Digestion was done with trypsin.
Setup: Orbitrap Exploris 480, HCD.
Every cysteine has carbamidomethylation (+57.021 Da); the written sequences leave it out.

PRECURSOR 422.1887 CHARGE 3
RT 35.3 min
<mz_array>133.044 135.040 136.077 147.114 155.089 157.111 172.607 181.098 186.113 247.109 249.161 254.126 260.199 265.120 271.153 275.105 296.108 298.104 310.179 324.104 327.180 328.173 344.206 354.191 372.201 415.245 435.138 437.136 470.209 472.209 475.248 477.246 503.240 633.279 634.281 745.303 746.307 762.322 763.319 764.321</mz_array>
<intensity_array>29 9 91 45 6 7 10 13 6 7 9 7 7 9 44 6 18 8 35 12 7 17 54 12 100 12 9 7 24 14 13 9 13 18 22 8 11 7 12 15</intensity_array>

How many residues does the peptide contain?
The peptide is 9 residues long.

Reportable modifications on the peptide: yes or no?
None to report.

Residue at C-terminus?
K (lysine).

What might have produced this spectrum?
- RNTMEYCYK | 99%

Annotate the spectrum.
immonium C(cam) = 133.044 | b2 2+ = 136.077 | y1 = 147.114 | b2-NH3 = 254.126 | b2 = 271.153 | internal-YC-CO = 296.108 | y2 = 310.179 | internal-YC = 324.104 | a3 = 344.206 | b3-H2O = 354.191 | b3 = 372.201 | y3 = 470.209 | a4 = 475.248 | b4 = 503.240 | y4 = 633.279 | y5-NH3 = 745.303 | y5 = 762.322

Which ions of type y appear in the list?
y1, y2, y3, y4 and y5.